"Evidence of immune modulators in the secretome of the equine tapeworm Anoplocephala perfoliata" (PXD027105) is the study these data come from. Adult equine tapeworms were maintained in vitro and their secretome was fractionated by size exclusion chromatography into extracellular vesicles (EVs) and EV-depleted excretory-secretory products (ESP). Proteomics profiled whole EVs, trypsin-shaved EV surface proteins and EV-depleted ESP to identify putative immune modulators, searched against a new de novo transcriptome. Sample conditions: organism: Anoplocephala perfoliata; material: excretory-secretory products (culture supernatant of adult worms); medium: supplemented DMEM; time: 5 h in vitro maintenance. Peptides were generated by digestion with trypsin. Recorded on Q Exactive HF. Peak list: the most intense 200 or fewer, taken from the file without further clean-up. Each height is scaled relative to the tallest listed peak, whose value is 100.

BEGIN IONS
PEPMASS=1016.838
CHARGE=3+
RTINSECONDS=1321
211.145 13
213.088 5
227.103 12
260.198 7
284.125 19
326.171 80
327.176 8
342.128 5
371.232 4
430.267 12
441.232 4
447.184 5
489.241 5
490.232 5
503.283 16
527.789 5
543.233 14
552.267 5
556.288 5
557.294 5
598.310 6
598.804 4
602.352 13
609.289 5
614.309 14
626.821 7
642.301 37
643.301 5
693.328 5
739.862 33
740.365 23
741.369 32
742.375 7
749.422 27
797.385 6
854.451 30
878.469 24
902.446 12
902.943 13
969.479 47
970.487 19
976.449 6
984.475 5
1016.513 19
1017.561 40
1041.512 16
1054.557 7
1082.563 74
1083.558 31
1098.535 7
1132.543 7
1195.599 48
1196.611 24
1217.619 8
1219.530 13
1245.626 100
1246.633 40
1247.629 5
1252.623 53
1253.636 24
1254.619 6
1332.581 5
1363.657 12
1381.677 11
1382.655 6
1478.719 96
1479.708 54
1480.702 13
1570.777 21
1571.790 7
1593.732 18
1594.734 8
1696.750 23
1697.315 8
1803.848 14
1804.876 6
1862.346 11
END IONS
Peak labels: 260.198 y2 +IK; 503.283 y4 +NE; 602.352 y5 +V; 749.422 y6 +F; 878.469 y7 +E; 1041.512 y8 +Y; 1098.535 y9 +G; 1195.599 y10 +P; 598.310 y10++; 1252.623 y11 +G; 626.821 y11++; 1381.677 y12 +E; 1478.719 y13 +P; 739.862 y13++; 1593.732 y14 +D; 797.385 y14++; 902.446 y16++ +PL; 543.233 b5; 642.301 b6 +V; 741.369 b7 +V; 854.451 b8 +I; 969.479 b9 +D; 1082.563 b10 +L; 1245.626 b11 +Y; 1570.777 b14 +PLD; 371.232 y3-H2O; 1363.657 y12-H2O; 614.309 b11-H2O++; 211.145 internal PL; 213.088 internal DP; 227.103 internal PE; 284.125 internal PEG; 326.171 internal PLD; 342.128 internal DPE; 490.232 internal EFVN; 552.267 internal PLDPE; 609.289 internal PLDPEG; 693.328 internal PGYEFV; 327.176 internal PLD iso1; 643.301 b6 iso1; 740.365 y13++ iso1; 742.375 b7 iso1; 902.943 y16++ iso1; 970.487 b9 iso1; 1083.558 b10 iso1; 1196.611 y10 iso1; 1246.633 b11 iso1; 1247.629 b11 iso2; 1253.636 y11 iso1; 1571.790 b14 iso1; 1594.734 y14 iso1
What it could be:
* GQYGHVVIDLYPLDPEGPGYEFVNEIK | near certain
Modified residues: none
Bond coverage: 19 of 26